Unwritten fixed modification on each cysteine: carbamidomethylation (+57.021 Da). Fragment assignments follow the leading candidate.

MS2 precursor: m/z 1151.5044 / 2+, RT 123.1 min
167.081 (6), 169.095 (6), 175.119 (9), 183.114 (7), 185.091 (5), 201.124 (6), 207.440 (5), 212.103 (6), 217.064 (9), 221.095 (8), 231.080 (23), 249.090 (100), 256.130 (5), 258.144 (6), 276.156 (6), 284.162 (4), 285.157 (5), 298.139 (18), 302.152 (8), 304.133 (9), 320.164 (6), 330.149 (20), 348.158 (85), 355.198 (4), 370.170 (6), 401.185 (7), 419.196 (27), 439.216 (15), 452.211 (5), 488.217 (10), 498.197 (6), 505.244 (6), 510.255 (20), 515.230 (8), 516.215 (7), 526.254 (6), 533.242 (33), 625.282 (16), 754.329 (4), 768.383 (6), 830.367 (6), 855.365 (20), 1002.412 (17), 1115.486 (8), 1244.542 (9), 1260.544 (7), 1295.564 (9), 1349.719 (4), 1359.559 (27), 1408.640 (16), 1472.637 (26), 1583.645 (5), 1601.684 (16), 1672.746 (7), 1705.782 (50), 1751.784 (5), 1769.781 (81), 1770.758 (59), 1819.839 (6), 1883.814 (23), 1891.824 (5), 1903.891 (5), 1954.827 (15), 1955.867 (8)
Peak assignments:
* 183.11 = int TV-18
* 185.09 = b2-64
* 201.12 = int TV
* 212.10 = int NP
* 221.10 = a2
* 231.08 = b2-18
* 249.09 = b2
* 258.14 = y2-18
* 276.16 = y2
* 284.16 = b3-64
* 285.16 = int VAN
* 298.14 = int PAE
* 320.16 = a3
* 330.15 = b3-18
* 348.16 = b3
* 355.20 = b4-64
* 401.19 = b4-18
* 419.20 = b4
* 439.22 = y3
* 505.24 = a5
* 510.26 = y4
* 515.23 = b5-18
* 516.22 = b5-17
* 526.25 = int PAELD
* 533.24 = b5
* 625.28 = y5
* 754.33 = y6
* 830.37 = b8
* 855.37 = y7
* 1002.41 = y8
* 1115.49 = y9
* 1244.54 = y10
* 1295.56 = y11-64
* 1359.56 = y11
* 1408.64 = y12-64
* 1472.64 = y12
* 1601.68 = y13
* 1672.75 = y14
* 1705.78 = y15-64
* 1751.78 = y15-18
* 1769.78 = y15
* 1883.81 = y16
* 1954.83 = y17
Call: M[Oxidation]TVANPAELDELM[Oxidation]TEDAYEK - high, 99%
Chemical formula: C96H152N22O39S2
Precursor error: -3.7 ppm
Share of listed intensity explained: 81%
Bonds covered: 17 of 19
From protein: Glycine cleavage system H protein (GCSH, H0Z2B1)
Position in protein: 157-176
Taxon: Taeniopygia guttata
Neutral mass: 2300.994 Da
Order not fixed by the main ion series: M1-T2, E19-K20

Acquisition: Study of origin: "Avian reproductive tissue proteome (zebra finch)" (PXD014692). Sample from Taeniopygia guttata. Experimental condition: run type: fraction series; extract: RIPA buffer protein extract, SDS-PAGE in-gel tryptic digest. Enzymatic digestion was performed using trypsin. Acquisition: HCD on Q Exactive.